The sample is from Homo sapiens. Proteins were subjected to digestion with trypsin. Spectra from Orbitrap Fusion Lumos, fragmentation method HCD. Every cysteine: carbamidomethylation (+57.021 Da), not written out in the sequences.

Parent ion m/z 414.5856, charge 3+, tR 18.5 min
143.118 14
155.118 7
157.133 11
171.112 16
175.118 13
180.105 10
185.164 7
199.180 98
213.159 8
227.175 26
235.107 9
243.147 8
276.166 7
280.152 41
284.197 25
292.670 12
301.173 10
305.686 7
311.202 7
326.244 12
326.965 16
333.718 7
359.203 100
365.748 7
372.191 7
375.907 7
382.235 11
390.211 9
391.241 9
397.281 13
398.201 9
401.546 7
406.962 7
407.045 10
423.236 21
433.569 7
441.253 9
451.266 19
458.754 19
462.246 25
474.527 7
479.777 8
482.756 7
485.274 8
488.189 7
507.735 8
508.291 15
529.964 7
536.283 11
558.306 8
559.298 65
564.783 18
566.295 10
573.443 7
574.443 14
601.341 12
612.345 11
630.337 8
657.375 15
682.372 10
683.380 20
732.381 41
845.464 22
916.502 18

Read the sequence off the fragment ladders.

The precursor at m/z 414.5856, charge 3+, has a neutral mass of 1240.735 Da.

The y ladder begins at 19.018 (water plus a proton) and is read from the C-terminus:
y1 175.118: +156.100 = R
y3 359.203: +184.085 = a gap that could be P + S
y? 601.341: +242.138 = a gap that could be E + L/I, or K + N
y? 732.381: +131.040 = M
y? 845.464: +113.083 = L/I
y? 916.502: +71.038 = A
What remains between the final y ion and the whole peptide (MH+)? 325.24 = residues left unassigned

The b series goes from the N-terminus, and its starting value is a proton (1.007):
b2 227.175: +226.168 = perhaps L/I + L/I
b3 326.244: +99.069 = V
b4 397.281: +71.037 = A

Result: <226.168>VALM<242.138><184.085>R, incomplete where a mass is shown. Mass does not tell L from I, so L stands for either.

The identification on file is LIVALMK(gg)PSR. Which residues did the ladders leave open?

226.168: LI, 226.168 by calculation
242.138: K(gg), 242.138 by calculation
184.085: PS, 184.085 by calculation
Whole peptide: calculated 1240.733 Da, measured 1240.735.

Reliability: confident
Assigned peaks: y1 175.118, y3 359.203, y3^2+ 180.105, y4 601.341, y4^2+ 301.173, y5 732.381, y6 845.464, y6^2+ 423.236, y7 916.502, y7^2+ 458.754, y8^2+ 508.291, b2 227.175, b3 326.244, b4 397.281, a2 199.180, int. VA-CO 143.118, int. VA 171.112, int. IV-CO 185.164, int. IV 213.159, int. IVA 284.197, int. ALMK(gg) 558.306